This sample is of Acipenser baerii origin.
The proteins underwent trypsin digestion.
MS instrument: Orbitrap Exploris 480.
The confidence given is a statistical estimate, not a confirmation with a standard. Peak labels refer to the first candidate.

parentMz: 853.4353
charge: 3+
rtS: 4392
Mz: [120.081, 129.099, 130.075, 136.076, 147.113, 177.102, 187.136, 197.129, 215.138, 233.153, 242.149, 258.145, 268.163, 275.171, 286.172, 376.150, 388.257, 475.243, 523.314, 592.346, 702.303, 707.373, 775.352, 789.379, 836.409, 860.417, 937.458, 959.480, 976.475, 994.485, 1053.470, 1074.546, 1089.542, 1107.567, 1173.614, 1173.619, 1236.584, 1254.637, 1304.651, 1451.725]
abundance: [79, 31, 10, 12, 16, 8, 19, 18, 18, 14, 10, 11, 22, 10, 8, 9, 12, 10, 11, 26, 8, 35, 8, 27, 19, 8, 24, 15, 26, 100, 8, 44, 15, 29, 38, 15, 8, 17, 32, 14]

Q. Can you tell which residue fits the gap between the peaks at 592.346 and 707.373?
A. The gap amounts to 115.027; the matching residue is asparagine (N) with deamidation at residue mass 115.027.

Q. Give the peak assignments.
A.
147.11,y1
275.17,y2
388.26,y3
268.16,y4^2+
592.35,y5
707.37,y6
836.41,y7
937.46,y8
994.49,y9
1107.57,y10
1254.64,y11
215.14,b2
286.17,b3
1074.55,b10
1173.61,b11
1304.65,b12
1451.73,b13
258.15,y2-NH3
976.48,y9-H2O
1089.54,y10-H2O
197.13,b2-H2O
242.15,internal LQ
376.15,internal PYD
120.08,immonium F
136.08,immonium Y

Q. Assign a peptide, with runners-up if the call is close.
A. ITALDGKPYDVMFIGTEN(deam)GFLQK
Confidence: almost certain, 98%